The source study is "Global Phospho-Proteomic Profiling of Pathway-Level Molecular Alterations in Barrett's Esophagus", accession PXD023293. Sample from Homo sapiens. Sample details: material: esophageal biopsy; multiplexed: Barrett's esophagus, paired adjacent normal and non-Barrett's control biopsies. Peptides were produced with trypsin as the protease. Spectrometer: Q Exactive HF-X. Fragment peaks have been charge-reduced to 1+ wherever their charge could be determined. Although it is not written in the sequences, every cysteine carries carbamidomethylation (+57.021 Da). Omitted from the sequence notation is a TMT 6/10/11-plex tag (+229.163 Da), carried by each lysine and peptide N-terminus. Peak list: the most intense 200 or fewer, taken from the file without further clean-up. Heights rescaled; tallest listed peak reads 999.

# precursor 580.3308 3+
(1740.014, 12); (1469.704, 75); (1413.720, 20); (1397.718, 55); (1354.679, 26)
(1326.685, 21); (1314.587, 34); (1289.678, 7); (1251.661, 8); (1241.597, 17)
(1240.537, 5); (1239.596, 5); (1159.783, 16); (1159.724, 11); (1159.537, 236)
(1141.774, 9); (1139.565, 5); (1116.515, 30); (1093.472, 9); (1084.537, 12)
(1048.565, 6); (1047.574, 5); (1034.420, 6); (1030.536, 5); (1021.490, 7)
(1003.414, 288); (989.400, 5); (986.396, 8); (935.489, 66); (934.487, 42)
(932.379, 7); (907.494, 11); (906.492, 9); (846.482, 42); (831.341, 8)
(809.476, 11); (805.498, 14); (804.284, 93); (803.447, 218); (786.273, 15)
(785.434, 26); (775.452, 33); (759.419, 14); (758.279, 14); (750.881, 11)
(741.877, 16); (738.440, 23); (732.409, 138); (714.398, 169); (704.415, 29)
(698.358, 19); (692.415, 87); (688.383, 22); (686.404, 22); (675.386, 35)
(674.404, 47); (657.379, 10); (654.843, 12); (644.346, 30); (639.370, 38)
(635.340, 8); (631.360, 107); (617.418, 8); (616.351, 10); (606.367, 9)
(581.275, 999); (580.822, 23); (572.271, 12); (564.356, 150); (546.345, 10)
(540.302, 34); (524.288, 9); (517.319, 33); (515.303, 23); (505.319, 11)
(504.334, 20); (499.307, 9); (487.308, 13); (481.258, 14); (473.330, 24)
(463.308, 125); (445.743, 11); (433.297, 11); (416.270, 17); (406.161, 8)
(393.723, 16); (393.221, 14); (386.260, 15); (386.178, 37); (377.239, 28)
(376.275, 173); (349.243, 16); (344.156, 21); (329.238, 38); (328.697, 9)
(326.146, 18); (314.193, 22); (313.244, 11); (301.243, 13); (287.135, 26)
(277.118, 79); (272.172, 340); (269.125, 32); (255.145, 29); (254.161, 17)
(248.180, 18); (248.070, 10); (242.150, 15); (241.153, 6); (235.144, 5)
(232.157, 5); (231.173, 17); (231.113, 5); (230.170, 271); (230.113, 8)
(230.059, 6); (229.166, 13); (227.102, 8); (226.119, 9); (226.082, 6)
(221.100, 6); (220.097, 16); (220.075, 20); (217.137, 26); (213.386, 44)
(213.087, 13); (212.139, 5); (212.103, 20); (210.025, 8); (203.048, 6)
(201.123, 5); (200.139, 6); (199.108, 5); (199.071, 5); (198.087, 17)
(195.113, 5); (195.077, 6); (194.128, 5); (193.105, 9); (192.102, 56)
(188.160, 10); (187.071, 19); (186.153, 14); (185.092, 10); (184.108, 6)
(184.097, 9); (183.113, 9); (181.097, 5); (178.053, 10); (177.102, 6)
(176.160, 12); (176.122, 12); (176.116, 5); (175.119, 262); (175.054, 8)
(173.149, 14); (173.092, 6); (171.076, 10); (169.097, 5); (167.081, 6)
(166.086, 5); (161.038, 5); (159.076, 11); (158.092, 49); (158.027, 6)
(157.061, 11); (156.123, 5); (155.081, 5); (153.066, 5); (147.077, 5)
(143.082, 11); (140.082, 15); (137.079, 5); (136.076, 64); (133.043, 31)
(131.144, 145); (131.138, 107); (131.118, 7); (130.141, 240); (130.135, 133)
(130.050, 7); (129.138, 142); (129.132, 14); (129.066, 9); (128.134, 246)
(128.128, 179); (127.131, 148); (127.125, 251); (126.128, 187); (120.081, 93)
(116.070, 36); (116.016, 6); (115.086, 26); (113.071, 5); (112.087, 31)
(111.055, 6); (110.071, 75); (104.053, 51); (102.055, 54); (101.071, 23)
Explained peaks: 376.275 y1, 463.308 y2, 232.157 y2 2+, 564.356 y3, 692.415 y4, 805.498 y5, 329.238 b1, 416.270 b2, 517.319 b3, 631.360 b4, 732.409 b5, 803.447 b6, 934.487 b7, 1047.574 b8, 546.345 y3-H2O, 674.404 y4-H2O, 675.386 y4-NH3, 499.307 b3-H2O, 714.398 b5-H2O, 785.434 b6-H2O, 1030.536 b8-NH3, 301.243 a1, 704.415 a5, 775.452 a6, 906.492 a7, 269.125 int NTA-H2O, 287.135 int NTA, 101.071 immonium Q, 104.053 immonium M, 230.170 intact tag, 126.128 reporter ion, 127.125 reporter ion, 127.131 reporter ion, 128.128 reporter ion, 128.134 reporter ion, 129.132 reporter ion, 129.138 reporter ion, 130.135 reporter ion, 130.141 reporter ion, 131.138 reporter ion, 131.144 reporter ion, 231.173 intact tag isotope
Best candidate: VSTNTAMIQTSK, probability 0.99
Modified residues: only the fixed ones; Elemental formula: C68[13C]8H133N17[15N]2O24S; Calculated mass: 1737.9701 Da; Intensity explained: 44%; Protein match: Keratin, type I cytoskeletal 13 (KRT13, P13646); Location: 307-318; Neutral mass: 1737.971 Da; Termini: one end was not made by the enzyme; Residues whose order the peaks leave open: none